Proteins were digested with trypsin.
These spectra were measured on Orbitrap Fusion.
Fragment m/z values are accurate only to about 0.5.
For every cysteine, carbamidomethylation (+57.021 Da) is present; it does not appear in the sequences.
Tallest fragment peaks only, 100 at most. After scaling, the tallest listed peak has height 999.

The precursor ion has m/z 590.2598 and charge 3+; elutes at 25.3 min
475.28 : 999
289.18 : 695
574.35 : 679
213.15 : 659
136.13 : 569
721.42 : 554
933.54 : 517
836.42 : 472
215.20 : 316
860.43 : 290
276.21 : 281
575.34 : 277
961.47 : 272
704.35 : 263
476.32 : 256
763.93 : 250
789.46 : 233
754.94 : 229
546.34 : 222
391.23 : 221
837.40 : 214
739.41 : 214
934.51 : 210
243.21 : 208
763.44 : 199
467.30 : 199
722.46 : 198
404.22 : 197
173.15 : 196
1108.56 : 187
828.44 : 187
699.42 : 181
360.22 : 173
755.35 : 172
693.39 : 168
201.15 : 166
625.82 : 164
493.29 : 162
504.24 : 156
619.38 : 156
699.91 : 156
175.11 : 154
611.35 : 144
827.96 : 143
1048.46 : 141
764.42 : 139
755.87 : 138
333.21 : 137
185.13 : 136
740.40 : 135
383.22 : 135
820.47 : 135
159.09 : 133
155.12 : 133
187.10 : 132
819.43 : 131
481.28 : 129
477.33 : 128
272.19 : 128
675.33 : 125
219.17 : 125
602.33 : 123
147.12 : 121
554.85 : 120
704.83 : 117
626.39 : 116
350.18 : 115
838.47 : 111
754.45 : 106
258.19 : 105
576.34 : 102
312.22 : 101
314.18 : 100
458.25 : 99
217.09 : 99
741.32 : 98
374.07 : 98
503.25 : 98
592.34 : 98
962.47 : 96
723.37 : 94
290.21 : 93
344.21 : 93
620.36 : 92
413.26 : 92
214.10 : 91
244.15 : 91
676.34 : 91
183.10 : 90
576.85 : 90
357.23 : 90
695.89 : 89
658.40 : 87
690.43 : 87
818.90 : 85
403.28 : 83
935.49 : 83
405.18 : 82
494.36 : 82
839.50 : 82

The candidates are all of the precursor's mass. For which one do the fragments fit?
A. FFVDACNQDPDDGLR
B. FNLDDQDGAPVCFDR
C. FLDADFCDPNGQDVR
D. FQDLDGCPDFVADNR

Selected: D, FQDLDGCPDFVADNR.

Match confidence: firm, 99%
Annotated peaks:
ion	m/z
y4	475.28
y2	289.18
y5	574.35
y6	721.42
y8	933.54
y7 or b7	836.42
b2	276.21
y5+i	575.34
y6-17	704.35
y4+i	476.32
b3	391.23
y8+i	934.51
y8^2 or b8^2	467.30
y6+i	722.46
y3	404.22
b4	504.24
b5	619.38
y1	175.11
b9	1048.46
y2-17	272.19
b5-17	602.33
b2-18	258.19